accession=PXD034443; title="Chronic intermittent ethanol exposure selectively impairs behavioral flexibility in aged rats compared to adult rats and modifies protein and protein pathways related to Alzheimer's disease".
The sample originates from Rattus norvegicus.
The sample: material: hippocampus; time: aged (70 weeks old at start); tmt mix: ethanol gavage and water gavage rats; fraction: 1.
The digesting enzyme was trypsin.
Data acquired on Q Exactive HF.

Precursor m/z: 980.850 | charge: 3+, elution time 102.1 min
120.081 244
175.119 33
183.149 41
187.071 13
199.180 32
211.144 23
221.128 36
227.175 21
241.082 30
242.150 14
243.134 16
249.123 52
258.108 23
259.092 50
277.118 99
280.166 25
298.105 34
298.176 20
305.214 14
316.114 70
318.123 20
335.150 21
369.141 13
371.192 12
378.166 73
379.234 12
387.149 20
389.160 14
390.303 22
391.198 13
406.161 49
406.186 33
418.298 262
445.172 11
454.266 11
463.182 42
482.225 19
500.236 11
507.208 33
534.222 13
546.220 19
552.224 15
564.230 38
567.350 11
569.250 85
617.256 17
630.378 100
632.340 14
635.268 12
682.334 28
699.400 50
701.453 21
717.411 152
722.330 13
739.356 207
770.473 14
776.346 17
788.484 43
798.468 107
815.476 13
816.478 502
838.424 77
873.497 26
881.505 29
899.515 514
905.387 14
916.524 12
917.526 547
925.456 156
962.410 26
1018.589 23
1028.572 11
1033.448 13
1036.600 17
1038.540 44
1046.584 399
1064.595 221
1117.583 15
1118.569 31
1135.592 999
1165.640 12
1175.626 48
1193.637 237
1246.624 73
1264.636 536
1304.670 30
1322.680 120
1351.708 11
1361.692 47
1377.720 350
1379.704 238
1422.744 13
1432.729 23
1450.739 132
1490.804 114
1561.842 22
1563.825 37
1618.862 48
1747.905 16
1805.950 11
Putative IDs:
#1 (tmtpro)-LPDSVTFEEGALIEPLSVGIYAC(cam)R | very high
Mods: a TMTpro tag on the N-terminus and carbamidomethylation on C23; Matched intensity: 95%; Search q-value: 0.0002; Protein's organism: Rattus norvegicus; Neutral mass: 2939.528 Da
Peak labels:
- 1135.59: y10
- 917.53: b6
- 1264.64: y11
- 899.52: b6-H2O
- 816.48: b5
- 1046.58: b7-H2O
- 1377.72: y12
- 418.30: b1
- 120.08: immonium F
- 1379.70: b10
- 1193.64: b8
- 1064.60: b7
- 739.36: y6
- 925.46: y8
- 717.41: b4
- 1450.74: b11
- 1322.68: b9
- 1490.80: y13
- 798.47: b5-H2O
- 630.38: b3
- 277.12: FE internal
- 569.25: y4
- 838.42: y7
- 1246.62: y11-H2O
- 378.17: TFE internal
- 316.11: EEG internal
- 249.12: TF internal
- 259.09: EE internal
- 699.40: b4-H2O
- 406.16: FEE internal
- 1618.86: y15
- 1175.63: b8-H2O
- 1361.69: b10-H2O
- 1038.54: y9
- 788.48: a5
- 463.18: FEEG internal
- 183.15: PL-CO internal
- 1563.83: b12
- 221.13: TF-CO internal
- 298.11: EEG-H2O internal
- 175.12: y1
- 507.21: TFEE internal
- 406.19: y3
- 199.18: LI-CO internal
- 1118.57: y10-NH3
- 1304.67: b9-H2O
- 241.08: EE-H2O internal
- 682.33: y5
- 280.17: PLS-H2O internal
- 1432.73: b11-H2O
- 258.11: EGA internal
- 211.14: PL internal
- 390.30: a1
- 1561.84: y14
- 335.15: y2
- 227.18: LI internal
- 298.18: PLS internal
- 318.12: y2-NH3
- 387.15: EEGA internal
- 1036.60: a7
- 1747.91: y16
- 243.13: IE internal
- 552.22: y4-NH3
- 1117.58: y10-H2O
- 242.15: GAL internal
- 389.16: y3-NH3
- 305.21: tag ion
- 187.07: EG internal
- 1422.74: a11
- 722.33: y6-NH3
- 371.19: EGAL internal
- 1165.64: a8
- 1351.71: a10
- 567.35: PLSVGI internal
- 1805.95: b14
- 500.24: PDSVT internal
- 454.27: PLSVG internal